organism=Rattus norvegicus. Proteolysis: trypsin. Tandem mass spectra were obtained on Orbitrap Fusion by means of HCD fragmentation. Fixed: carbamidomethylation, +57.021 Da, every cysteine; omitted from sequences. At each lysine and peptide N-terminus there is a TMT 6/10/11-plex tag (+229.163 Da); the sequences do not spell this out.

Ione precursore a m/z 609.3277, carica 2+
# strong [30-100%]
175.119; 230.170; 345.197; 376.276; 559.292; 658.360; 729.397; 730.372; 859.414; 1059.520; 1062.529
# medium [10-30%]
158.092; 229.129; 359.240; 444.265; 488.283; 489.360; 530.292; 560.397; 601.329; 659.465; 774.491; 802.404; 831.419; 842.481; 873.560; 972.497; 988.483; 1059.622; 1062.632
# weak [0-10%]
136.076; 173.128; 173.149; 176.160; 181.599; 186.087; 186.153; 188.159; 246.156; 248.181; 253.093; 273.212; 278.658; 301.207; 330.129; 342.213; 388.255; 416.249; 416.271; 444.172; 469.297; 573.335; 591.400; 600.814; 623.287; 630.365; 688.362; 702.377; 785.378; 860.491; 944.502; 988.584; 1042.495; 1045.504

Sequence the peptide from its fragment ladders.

The precursor appears at m/z 609.3277 with charge 2+; its neutral mass is 1216.641 Da.

Beginning at water plus a proton (19.018), read the y ions from the C-terminus:
y1 175.119: +156.101 = R
y2 246.156: +71.037 = A
y3 359.240: +113.084 = L/I
y4 488.283: +129.043 = E
y6 688.362: +200.079 = a gap (could be A + E, in either order)
y7 802.404: +114.042 = N
The last y ion falls 415.24 short of MH+, which corresponds to W with the terminal +229.16

b series | from N-terminus | start H+ (1.007):
b1 416.249: +415.242 = W with the terminal +229.16
b2 530.292: +114.043 = N
b3 601.329: +71.037 = A
b4 730.372: +129.043 = E
b5 859.414: +129.042 = E
b6 972.497: +113.083 = L/I
MH+ - H2O - last b ion: 227.14 = a gap (could be A + R, or L/I + N, or Q + V, in either order)

The assignment is WNAEELAR, and calculation gives its mass as 1216.640 Da. Note that the steps do not separate L from I.

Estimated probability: 99%
Ion assignments: 230.170 whole tag, 859.414 b(5), 175.119 y(1), 730.372 b(4), 601.329 b(3), 530.292 b(2), 802.404 y(7), 488.283 y(4), 359.240 y(3), 972.497 b(6), 158.092 y(1)-NH3, 831.419 a(5), 229.129 y(2)-NH3, 416.249 b(1), 388.255 a(1), 688.362 y(6), 573.335 a(3), 702.377 a(4), 785.378 y(7)-NH3, 944.502 a(6), 246.156 y(2), 444.172 internal NAEE, 600.814 p-NH3++, 330.129 internal AEE, 342.213 y(3)-NH3